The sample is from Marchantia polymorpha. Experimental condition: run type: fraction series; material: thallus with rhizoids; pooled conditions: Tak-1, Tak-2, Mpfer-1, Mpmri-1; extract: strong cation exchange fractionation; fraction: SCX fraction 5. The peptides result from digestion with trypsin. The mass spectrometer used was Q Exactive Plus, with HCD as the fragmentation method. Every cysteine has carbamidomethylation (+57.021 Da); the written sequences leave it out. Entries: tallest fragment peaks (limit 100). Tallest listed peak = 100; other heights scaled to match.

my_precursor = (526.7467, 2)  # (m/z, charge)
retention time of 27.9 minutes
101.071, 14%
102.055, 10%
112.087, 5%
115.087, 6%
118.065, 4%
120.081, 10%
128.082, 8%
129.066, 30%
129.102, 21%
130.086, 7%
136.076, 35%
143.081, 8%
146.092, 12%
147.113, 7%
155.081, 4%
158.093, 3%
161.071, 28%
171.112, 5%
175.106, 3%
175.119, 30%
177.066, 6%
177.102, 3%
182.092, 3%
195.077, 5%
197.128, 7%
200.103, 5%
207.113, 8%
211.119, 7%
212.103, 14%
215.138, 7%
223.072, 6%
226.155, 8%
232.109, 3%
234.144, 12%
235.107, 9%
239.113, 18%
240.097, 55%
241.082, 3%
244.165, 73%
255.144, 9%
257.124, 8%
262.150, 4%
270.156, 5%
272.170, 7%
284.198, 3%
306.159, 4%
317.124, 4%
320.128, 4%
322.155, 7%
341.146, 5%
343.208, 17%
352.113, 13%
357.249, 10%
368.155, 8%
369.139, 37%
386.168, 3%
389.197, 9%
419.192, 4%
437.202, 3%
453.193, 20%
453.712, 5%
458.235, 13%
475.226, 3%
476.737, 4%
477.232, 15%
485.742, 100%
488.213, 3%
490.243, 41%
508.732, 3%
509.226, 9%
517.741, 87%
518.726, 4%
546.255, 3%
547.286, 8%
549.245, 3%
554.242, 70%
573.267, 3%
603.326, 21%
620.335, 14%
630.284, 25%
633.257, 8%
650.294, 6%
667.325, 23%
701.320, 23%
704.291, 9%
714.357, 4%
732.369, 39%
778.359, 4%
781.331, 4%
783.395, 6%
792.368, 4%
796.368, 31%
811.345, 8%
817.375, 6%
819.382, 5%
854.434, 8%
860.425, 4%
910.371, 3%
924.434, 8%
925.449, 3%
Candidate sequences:
1) QQEITMM(ox)R (prob. 55%)
2) QQEITM(ox)MR (prob. 40%)
Localization is not certain.
Measured neutral mass: 1051.479 Da
Annotated peaks under the best match:
m/z 101.071: a1
m/z 102.055: imm E
m/z 112.087: imm R-NH3
m/z 158.093: y1-NH3
m/z 175.119: y1
m/z 239.113: b2-H2O
m/z 240.097: b2-NH3
m/z 257.124: b2
m/z 322.155: y2
m/z 368.155: b3-H2O
m/z 369.139: b3-NH3
m/z 386.168: b3
m/z 389.197: y3-CH4SO
m/z 453.193: y3
m/z 453.712: y7-H2O 2+
m/z 490.243: y4-CH4SO
m/z 517.741: precursor-H2O 2+
m/z 554.242: y4
m/z 603.326: y5-CH4SO
m/z 650.294: y5-NH3
m/z 667.325: y5
m/z 732.369: y6-CH4SO
m/z 778.359: y6-H2O
m/z 796.368: y6
m/z 860.425: y7-CH4SO
m/z 924.434: y7